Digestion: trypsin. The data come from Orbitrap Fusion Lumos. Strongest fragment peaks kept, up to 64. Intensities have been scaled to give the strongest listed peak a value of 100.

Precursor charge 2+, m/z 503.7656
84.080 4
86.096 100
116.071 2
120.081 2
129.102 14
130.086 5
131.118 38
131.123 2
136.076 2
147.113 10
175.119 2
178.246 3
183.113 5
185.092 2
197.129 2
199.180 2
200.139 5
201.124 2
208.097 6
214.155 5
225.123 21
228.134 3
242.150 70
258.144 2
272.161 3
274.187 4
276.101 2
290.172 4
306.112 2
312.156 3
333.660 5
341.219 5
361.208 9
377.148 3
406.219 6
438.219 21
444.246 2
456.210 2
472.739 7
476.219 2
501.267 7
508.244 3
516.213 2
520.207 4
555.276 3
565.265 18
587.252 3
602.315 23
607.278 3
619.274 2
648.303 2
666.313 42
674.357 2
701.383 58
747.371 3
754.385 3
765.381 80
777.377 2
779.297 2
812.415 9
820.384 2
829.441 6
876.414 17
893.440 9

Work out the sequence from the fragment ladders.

The 2+ precursor at m/z 503.7656 corresponds to a neutral mass of 1005.517 Da.

Take water plus a proton (19.018) as the start and read the y series from the C-terminus:
y1 147.113: +128.095 = K
y2 290.172: +143.059 = E(+14.02)
y3 361.208: +71.036 = A
y4 508.244: +147.036 = M(+15.99)
y5 565.265: +57.021 = G
y6 666.313: +101.048 = T
y7 765.381: +99.068 = V
y8 893.440: +128.059 = Q
Delta (MH+ - last y): 113.08 = L/I

b ladder, starting at 1.007 for a proton, read from the N-terminus:
b2 242.150: +241.143 = tentatively L/I + Q, order unknown
b3 341.219: +99.069 = V

Matched peptide: IQVTGM(ox)AE(me)K. Calculated mass: 1005.516 Da. Caveat: nothing in these steps tells L from I.

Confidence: fairly confident
Annotated peaks:
| m/z | ion |
|---|---|
| 84.080 | K-NH3 immonium |
| 86.096 | L/I immonium |
| 129.102 | y(1)-H2O |
| 130.086 | y(1)-NH3 |
| 147.113 | y(1) |
| 183.113 | VT-H2O internal |
| 200.139 | QV-CO internal |
| 201.124 | VT internal |
| 214.155 | a(2) |
| 225.123 | b(2)-NH3 |
| 228.134 | QV internal |
| 242.150 | b(2) |
| 258.144 | VTG internal |
| 272.161 | y(2)-H2O |
| 276.101 | GM(ox)A internal |
| 290.172 | y(2) |
| 306.112 | TGM(ox) internal |
| 333.660 | y(6)++ |
| 341.219 | b(3) |
| 361.208 | y(3) |
| 377.148 | TGM(ox)A internal |
| 438.219 | y(8)-H2O++ |
| 444.246 | y(4)-CH4SO |
| 501.267 | y(5)-CH4SO |
| 508.244 | y(4) |
| 565.265 | y(5) |
| 602.315 | y(6)-CH4SO |
| 648.303 | y(6)-H2O |
| 666.313 | y(6) |
| 701.383 | y(7)-CH4SO |
| 747.371 | y(7)-H2O |
| 765.381 | y(7) |
| 829.441 | y(8)-CH4SO |
| 876.414 | y(8)-NH3 |
| 893.440 | y(8) |